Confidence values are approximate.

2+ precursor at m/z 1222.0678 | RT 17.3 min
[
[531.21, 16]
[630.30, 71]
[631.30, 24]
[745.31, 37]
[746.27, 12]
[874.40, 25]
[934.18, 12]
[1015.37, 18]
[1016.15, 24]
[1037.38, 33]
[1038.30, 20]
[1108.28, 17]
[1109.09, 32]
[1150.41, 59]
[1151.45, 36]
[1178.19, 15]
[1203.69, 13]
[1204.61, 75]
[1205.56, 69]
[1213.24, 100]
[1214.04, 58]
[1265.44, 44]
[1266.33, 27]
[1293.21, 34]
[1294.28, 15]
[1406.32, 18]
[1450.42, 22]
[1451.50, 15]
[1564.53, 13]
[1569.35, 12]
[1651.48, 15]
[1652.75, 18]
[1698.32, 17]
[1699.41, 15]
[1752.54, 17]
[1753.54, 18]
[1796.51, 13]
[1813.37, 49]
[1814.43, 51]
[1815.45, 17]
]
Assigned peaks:
y5	531.21
y6	630.30
y6 isotope	631.30
y7	745.31
y7 isotope	746.27
y8	874.40
y17(2+)	934.18
y18(2+)	1015.37
y9	1037.38
y9 isotope	1038.30
y19(2+)	1108.28
y10	1150.41
y10 isotope	1151.45
precursor-18(2+)	1213.24
y11	1265.44
y11 isotope	1266.33
b13	1406.32
y13	1450.42
y13 isotope	1451.50
y14	1564.53
y15	1651.48
y16	1752.54
y16 isotope	1753.54
b16-17	1796.51
Top hit: AGVWYNTSNGKDLYEDVNGNAR (99%)
Mods: none | Elemental formula: C105H155N31O37 | Calculated mass: 2442.1200 Da | Precursor mass error: +0.4 ppm | Bond coverage: 14 of 21 | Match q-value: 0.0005 | Neutral mass: 2442.121 Da

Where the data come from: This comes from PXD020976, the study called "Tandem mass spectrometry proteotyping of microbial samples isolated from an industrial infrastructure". Digest: trypsin. Acquired on LTQ Orbitrap. MS2 resolution: low (0.5 m/z tolerance).